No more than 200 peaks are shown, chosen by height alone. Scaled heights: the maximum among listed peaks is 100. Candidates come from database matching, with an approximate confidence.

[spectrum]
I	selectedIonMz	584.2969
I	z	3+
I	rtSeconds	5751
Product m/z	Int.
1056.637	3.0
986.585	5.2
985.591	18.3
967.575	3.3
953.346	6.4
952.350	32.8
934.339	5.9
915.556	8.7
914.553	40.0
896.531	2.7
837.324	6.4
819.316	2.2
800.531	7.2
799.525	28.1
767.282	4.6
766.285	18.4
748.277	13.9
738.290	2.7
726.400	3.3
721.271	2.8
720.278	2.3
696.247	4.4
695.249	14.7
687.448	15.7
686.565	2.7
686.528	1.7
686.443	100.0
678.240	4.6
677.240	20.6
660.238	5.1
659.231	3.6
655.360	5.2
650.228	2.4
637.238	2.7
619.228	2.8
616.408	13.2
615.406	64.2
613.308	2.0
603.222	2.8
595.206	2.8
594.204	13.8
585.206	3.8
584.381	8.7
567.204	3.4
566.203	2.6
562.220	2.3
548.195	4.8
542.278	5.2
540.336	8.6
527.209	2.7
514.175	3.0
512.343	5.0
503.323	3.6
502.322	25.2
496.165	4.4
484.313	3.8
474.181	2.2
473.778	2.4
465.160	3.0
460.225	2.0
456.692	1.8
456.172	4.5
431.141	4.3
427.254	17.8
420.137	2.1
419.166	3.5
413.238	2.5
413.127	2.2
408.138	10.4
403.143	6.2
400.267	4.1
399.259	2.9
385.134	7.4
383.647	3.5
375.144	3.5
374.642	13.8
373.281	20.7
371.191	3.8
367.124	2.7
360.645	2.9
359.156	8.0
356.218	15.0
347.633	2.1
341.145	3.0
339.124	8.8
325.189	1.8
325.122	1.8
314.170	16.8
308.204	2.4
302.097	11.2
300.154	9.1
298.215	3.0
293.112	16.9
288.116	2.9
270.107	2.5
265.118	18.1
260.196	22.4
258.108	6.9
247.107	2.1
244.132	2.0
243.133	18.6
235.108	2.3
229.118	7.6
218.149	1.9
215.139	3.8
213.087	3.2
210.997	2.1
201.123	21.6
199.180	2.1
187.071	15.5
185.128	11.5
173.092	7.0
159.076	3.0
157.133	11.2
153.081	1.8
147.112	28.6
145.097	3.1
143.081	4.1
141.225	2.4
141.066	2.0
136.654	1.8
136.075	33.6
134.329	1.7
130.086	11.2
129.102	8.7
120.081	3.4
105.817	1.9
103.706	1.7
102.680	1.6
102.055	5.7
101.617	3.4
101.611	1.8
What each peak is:
ion	m/z
y1	147.11
y2	260.20
y3	373.28
y4	502.32
y5	615.41
y5^2+	308.20
y6	686.44
y7	799.53
y7^2+	400.27
y8	914.55
y9	985.59
b2	293.11
b3	408.14
b4	465.16
b5	594.20
b6	695.25
b7	766.29
b8	837.32
b9	952.35
y1-H2O	129.10
y1-NH3	130.09
y4-H2O	484.31
y9-H2O	967.58
b6-H2O	677.24
b7-H2O	748.28
b8-H2O	819.32
b9-H2O	934.34
a2	265.12
a5	566.20
a7	738.29
internal AA	143.08
internal TA-CO	145.10
internal LA-CO	157.13
internal GE-CO	159.08
internal TA	173.09
internal LA	185.13
internal GE	187.07
internal DL-CO	201.12
internal LE-CO	215.14
internal DL	229.12
internal LE	243.13
internal AAD	258.11
internal GET-H2O	270.11
internal GET	288.12
internal ADL	300.15
internal EDG	302.10
internal ALE	314.17
internal LEL	356.22
internal GETA	359.16
internal AADL	371.19
internal DGET	403.14
internal DLAL	413.24
internal LALE	427.25
internal EDGE	431.14
E immonium	102.06
Y immonium	136.08
y4 M+1	503.32
b5 M+1	595.21
y5 M+1	616.41
b6-H2O M+1	678.24
y6 M+1	687.45
b6 M+1	696.25
b7 M+1	767.28
y7 M+1	800.53
y8 M+1	915.56
b9 M+1	953.35
Top candidate: YEDGETAADLALELLK
Posterior probability: 99%
Formula: C77H123N17O29 | Monoisotopic mass: 1749.8673 Da | Mass error: +0.9 ppm | Share of listed intensity explained: 80% | Backbone bonds with an ion: 14 of 15 | Neutral mass: 1749.869 Da | Stretches of unproven order: Y1-E2

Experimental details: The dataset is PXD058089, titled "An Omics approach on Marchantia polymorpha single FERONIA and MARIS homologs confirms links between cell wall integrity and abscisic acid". Origin (species): Marchantia polymorpha. Experimental condition: run type: fraction series; material: thallus with rhizoids; pooled conditions: Tak-1, Tak-2, Mpfer-1, Mpmri-1; extract: strong cation exchange fractionation; fraction: SCX fraction 6. Protein digestion was performed with trypsin. These are HCD spectra acquired on Q Exactive Plus.